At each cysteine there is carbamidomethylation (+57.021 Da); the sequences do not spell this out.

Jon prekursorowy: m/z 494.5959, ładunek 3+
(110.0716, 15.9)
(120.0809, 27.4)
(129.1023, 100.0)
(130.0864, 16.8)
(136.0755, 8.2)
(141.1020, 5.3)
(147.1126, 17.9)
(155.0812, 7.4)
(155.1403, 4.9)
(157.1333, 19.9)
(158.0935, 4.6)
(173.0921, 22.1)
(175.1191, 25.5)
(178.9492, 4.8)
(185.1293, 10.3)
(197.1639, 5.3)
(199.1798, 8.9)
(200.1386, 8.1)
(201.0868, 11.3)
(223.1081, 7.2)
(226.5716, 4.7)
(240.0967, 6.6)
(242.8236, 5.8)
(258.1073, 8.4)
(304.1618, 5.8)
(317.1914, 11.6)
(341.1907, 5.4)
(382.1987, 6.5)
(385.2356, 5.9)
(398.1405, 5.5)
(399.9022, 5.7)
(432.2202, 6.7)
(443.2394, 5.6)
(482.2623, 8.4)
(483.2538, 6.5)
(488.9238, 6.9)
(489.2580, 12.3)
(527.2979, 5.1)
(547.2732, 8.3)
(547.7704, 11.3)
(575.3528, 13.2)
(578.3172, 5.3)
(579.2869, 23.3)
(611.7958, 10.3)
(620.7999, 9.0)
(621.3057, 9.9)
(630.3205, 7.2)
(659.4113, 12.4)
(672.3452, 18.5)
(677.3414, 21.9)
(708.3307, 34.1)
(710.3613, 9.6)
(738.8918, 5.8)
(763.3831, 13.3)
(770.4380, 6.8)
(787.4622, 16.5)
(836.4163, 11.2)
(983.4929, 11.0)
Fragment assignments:
175.1191  y1
304.1618  y2
432.2202  y3
579.2869  y4
708.3307  y5
836.4163  y6
983.4929  y7
620.7999  y9++
677.3414  y10++
158.0935  y1-NH3
547.2732  y8-H2O++
547.7704  y8-NH3++
611.7958  y9-H2O++
482.2623  b4-NH3
443.2394  b7-H2O++
488.9238  p-NH3+++
120.0809  immonium F
621.3057  y9++ iso1
Top candidate: KIEQFKEFQER (99%)
PTMs: none | Formula: C67H104N18O20 | Calculated mass: 1480.7674 Da | Bond coverage: 9 of 10 | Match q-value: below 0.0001 | From protein: Ribonuclease 3 (rnc, A0ABM5LW77) | Location: 16-26 | Species: Bacillus atrophaeus | Precursor neutral mass: 1480.766 Da | Order not fixed by the main ion series: E3-Q4

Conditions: This one is from Bacillus atrophaeus ATCC 9372. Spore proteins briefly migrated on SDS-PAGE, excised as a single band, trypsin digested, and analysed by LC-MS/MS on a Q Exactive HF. Conditions of this sample: strain: ATCC 9372; material: spores; extract: SDS-PAGE single band, trypsin digest. For digestion, trypsin was used. Source instrument: Q Exactive HF.